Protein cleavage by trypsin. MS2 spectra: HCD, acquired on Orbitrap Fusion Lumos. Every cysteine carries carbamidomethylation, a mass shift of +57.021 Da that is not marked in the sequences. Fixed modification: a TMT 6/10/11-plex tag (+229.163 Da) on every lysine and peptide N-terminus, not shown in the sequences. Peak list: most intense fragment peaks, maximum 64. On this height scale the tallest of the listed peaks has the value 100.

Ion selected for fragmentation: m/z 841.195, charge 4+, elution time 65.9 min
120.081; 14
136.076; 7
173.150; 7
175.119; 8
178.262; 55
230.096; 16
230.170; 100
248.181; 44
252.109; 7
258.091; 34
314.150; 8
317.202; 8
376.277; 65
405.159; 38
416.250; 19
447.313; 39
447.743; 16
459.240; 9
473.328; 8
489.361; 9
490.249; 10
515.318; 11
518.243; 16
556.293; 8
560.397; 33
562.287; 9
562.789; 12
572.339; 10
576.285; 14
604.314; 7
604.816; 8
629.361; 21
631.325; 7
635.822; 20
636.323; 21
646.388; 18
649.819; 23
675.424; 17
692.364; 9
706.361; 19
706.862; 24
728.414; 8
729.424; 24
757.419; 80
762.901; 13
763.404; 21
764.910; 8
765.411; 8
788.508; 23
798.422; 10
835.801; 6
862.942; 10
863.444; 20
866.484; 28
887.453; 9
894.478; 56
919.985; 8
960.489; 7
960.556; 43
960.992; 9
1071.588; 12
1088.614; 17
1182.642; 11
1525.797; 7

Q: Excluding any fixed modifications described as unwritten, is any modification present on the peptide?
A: Negative.

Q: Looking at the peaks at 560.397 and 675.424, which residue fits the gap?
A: The spacing comes out at 115.027. That corresponds to aspartate (D), residue mass 115.027.

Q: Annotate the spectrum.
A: 376.277 (y1 +K) | 447.313 (y2 +A) | 560.397 (y3 +I) | 675.424 (y4 +D) | 788.508 (y5 +L) | 960.556 (y7 +GD) | 1088.614 (y8 +Q) | 416.250 (b1 +W) | 515.318 (b2 +V) | 572.339 (b3 +G) | 629.361 (b4 +G) | 757.419 (b5 +Q) | 894.478 (b6 +H) | 447.743 (b6^2) | 576.285 (b8^2 +PC) | 649.819 (b9^2 +F) | 706.361 (b10^2 +I) | 762.901 (b11^2 +I) | 798.422 (b12^2 +A) | 862.942 (b13^2 +E) | 1071.588 (y8-NH3) | 729.424 (a5) | 866.484 (a6) | 230.096 (PC-CO internal) | 252.109 (NH internal) | 258.091 (PC internal) | 405.159 (PCF internal) | 518.243 (PCFI internal) | 631.325 (PCFII internal) | 120.081 (imm F) | 230.170 (whole tag) | 706.862 (b10^2 M+1) | 763.404 (b11^2 M+1) | 863.444 (b13^2 M+1)

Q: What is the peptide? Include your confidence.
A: WVGGQHPCFIIAEIGQNHQGDLDIAK
Estimated confidence: 99%

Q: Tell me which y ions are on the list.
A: y1, y2, y3, y4, y5, y7 and y8.

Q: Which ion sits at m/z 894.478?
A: The signal at m/z 894.478 corresponds to b6, namely the first 6 residues (WVGGQH), charge 1+.

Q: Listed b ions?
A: b1, b2, b3, b4, b5, b6, b8, b9, b10, b11, b12 and b13.